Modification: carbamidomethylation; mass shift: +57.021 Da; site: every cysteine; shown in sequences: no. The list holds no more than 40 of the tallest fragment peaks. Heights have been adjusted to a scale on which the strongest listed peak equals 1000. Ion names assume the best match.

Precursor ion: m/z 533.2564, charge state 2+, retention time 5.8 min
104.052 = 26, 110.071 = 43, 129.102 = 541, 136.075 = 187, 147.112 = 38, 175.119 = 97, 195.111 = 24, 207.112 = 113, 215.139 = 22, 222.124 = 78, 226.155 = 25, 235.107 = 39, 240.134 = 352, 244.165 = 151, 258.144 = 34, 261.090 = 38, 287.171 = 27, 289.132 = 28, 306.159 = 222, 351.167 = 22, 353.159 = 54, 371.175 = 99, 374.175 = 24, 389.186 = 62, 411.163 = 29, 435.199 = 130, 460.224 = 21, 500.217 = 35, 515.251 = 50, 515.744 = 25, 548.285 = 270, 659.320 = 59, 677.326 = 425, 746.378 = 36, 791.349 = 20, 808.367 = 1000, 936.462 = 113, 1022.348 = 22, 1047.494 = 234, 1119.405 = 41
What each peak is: 175.119 [y1], 306.159 [y2], 435.199 [y3], 548.285 [y4], 677.326 [y5], 808.367 [y6], 936.462 [y7], 258.144 [b2], 389.186 [b3], 289.132 [y2-NH3], 659.320 [y5-H2O], 460.224 [y7-NH3²⁺], 240.134 [b2-H2O], 371.175 [b3-H2O], 500.217 [b4-H2O], 261.090 [internal ME], 374.175 [internal MEL], 104.052 [imm. M]
Suggested sequence: EKMELEMR - very strong, 99%
Calculated mass: 1064.4995 Da | Explained intensity: 62% | Bond coverage: 7 of 7 | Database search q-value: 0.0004

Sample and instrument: Digestion protease: trypsin. Measured on Orbitrap Fusion Lumos.